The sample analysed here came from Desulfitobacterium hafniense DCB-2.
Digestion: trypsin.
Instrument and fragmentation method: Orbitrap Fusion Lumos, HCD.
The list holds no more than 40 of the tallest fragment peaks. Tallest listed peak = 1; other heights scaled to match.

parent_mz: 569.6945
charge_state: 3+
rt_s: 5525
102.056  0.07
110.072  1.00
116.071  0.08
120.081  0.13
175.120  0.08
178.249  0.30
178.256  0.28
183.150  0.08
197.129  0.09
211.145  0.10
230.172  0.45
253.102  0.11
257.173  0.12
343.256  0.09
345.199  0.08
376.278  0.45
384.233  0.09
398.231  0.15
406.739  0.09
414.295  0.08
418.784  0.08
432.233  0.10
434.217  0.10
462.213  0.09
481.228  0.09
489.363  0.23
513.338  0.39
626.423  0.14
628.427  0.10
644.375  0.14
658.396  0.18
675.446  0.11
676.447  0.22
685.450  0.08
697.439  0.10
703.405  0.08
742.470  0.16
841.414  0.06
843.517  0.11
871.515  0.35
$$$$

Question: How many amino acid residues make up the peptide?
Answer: 12 residues in total.

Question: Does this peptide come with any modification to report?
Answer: Yes; a TMT 6/10/11-plex tag on the N-terminus and a TMT 6/10/11-plex tag on K12.

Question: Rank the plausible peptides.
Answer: (tmt)-LALTGGEPLLHK(tmt) - secure, 99%

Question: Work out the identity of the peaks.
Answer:
110.072 → immonium H
376.278 → y1+
230.172 → tag ion
513.338 → y2+
871.515 → b7+
742.470 → b6+
626.423 → y3+
257.173 → y2++
843.517 → a7+
628.427 → b4+
211.145 → internal PL
343.256 → b1+
183.150 → internal PL-CO
418.784 → y5++
685.450 → b5+
414.295 → b2+
102.056 → immonium E

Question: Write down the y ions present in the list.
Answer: y1, y2, y3 and y5.

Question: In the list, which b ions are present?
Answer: b1, b2, b4, b5, b6 and b7.